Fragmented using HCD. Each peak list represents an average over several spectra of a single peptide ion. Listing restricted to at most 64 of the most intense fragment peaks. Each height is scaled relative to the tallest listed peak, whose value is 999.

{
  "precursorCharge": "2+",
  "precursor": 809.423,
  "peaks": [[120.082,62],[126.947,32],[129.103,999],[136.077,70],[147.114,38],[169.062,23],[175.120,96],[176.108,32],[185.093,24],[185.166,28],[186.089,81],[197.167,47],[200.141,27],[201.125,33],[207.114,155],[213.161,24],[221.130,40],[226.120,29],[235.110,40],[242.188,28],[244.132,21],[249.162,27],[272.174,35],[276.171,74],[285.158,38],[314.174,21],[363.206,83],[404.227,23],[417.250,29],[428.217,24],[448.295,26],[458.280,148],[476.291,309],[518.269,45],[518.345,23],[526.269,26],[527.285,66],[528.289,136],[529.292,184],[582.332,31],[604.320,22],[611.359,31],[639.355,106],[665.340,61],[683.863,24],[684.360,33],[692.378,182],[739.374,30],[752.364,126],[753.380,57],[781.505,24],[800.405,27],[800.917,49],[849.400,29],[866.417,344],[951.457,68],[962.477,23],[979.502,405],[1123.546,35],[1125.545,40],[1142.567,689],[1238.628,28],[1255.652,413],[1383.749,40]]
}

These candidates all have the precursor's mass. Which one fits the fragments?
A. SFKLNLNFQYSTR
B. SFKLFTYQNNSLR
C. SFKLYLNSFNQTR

Result: C, SFKLYLNSFNQTR. A count of matched b and y ions gives 10 for A, 8 for B and 15 for C.

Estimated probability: 99%
Peak annotations: y9 1142.567, y10 1255.652, y8 979.502, y7 866.417, b4 476.291, y11^2 692.378, a2 207.114, b4-H2O 458.280, b5 639.355, y1 175.120, b3 363.206, y2 276.171, imm(Y) 136.077, imm(F) 120.082, y5 665.340, p-NH3^2 800.917, y4 518.269, y11 1383.749, y9-NH3 1125.545, b2 235.110, y11-NH3^2 M+1 684.360, a5 611.359, internal KL 242.188, y10-NH3 1238.628, a4 448.295, y11-NH3^2 683.863, y8-NH3 962.477, y3 404.227, internal KLYL 518.345